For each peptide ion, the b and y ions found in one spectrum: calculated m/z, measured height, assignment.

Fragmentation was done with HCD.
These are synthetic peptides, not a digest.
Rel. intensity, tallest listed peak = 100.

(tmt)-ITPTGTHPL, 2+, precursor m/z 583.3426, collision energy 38
-----
    mass=132.102, height=4 <y1>
    mass=229.155, height=100 <y2>
    mass=343.254, height=18 <b1>
    mass=366.214, height=4 <y3>
    mass=444.302, height=30 <b2>
    mass=469.269, height=9 <b7++>
    mass=517.795, height=5 <b8++>
    mass=642.402, height=9 <b4>
    mass=699.424, height=19 <b5>
    mass=800.472, height=61 <b6>
    mass=937.530, height=14 <b7>
-----

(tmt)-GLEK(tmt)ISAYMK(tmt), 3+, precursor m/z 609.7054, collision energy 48
-----
    mass=287.192, height=71 <b1>
    mass=376.276, height=100 <y1>
    mass=400.276, height=49 <b2>
    mass=443.792, height=27 <b4++>
    mass=500.334, height=14 <b5++>
    mass=507.316, height=38 <y2>
    mass=529.318, height=66 <b3>
    mass=543.850, height=36 <b6++>
    mass=579.368, height=16 <b7++>
    mass=670.380, height=25 <y3>
    mass=714.420, height=4 <y8++>
    mass=741.417, height=15 <y4>
    mass=828.449, height=29 <y5>
    mass=886.576, height=4 <b4>
    mass=941.533, height=9 <y6>
    mass=999.660, height=4 <b5>
-----

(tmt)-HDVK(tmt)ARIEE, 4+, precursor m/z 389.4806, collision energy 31
-----
    mass=148.060, height=12 <y1>
    mass=184.118, height=42 <b1++>
    mass=241.632, height=47 <b2++>
    mass=291.166, height=5 <b3++>
    mass=313.532, height=19 <b4+++>
    mass=367.229, height=37 <b1>
    mass=469.795, height=5 <b4++>
    mass=469.954, height=50 <b8+++>
    mass=482.256, height=62 <b2>
    mass=487.795, height=100 <y6++>
    mass=537.329, height=36 <y7++>
    mass=546.288, height=5 <y4>
    mass=594.843, height=36 <y8++>
    mass=617.325, height=30 <y5>
-----

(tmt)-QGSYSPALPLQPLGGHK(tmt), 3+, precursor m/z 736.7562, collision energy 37
-----
    mass=257.171, height=10 <y2++>
    mass=285.682, height=4 <y3++>
    mass=314.192, height=18 <y4++>
    mass=358.229, height=10 <b1>
    mass=370.734, height=11 <y5++>
    mass=376.276, height=42 <y1>
    mass=415.250, height=4 <b2>
    mass=419.261, height=33 <y6++>
    mass=483.290, height=3 <y7++>
    mass=502.282, height=13 <b3>
    mass=513.335, height=20 <y2>
    mass=570.356, height=16 <y3>
    mass=588.359, height=4 <y9++>
    mass=627.378, height=48 <y4>
    mass=665.346, height=26 <b4>
    mass=740.462, height=17 <y5>
    mass=752.378, height=60 <b5>
    mass=837.514, height=100 <y6>
    mass=849.430, height=3 <b6>
    mass=920.468, height=86 <b7>
    mass=965.573, height=3 <y7>
    mass=1033.552, height=54 <b8>
    mass=1078.657, height=3 <y8>
    mass=1175.710, height=9 <y9>
    mass=1243.688, height=5 <b10>
    mass=1371.747, height=2 <b11>
-----

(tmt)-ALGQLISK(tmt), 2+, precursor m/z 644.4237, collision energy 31
-----
    mass=301.207, height=93 <b1>
    mass=376.276, height=36 <y1>
    mass=414.291, height=80 <b2>
    mass=463.308, height=97 <y2>
    mass=471.313, height=28 <b3>
    mass=576.392, height=65 <y3>
    mass=599.371, height=59 <b4>
    mass=689.476, height=54 <y4>
    mass=712.456, height=62 <b5>
    mass=817.534, height=23 <y5>
    mass=825.540, height=71 <b6>
    mass=874.556, height=100 <y6>
    mass=912.572, height=26 <b7>
    mass=987.640, height=82 <y7>
-----

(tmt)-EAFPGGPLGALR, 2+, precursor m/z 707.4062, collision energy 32
-----
    mass=175.119, height=21 <y1>
    mass=288.203, height=2 <y2>
    mass=342.214, height=3 <y7++>
    mass=359.213, height=31 <b1>
    mass=416.262, height=2 <y4>
    mass=419.251, height=2 <y9++>
    mass=430.250, height=42 <b2>
    mass=577.318, height=70 <b3>
    mass=626.398, height=4 <y6>
    mass=674.371, height=3 <b4>
    mass=683.420, height=4 <y7>
    mass=731.393, height=7 <b5>
    mass=740.441, height=8 <y8>
    mass=788.414, height=31 <b6>
    mass=837.494, height=100 <y9>
    mass=885.467, height=2 <b7>
    mass=984.562, height=26 <y10>
    mass=998.551, height=8 <b8>
    mass=1055.600, height=43 <y11>
    mass=1126.609, height=12 <b10>
    mass=1239.693, height=12 <b11>
-----

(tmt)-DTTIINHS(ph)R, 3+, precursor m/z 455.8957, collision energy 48
-----
    mass=175.119, height=51 <y1>
    mass=345.197, height=94 <b1>
    mass=446.245, height=100 <b2>
    mass=547.292, height=85 <b3>
    mass=660.377, height=8 <b4>
-----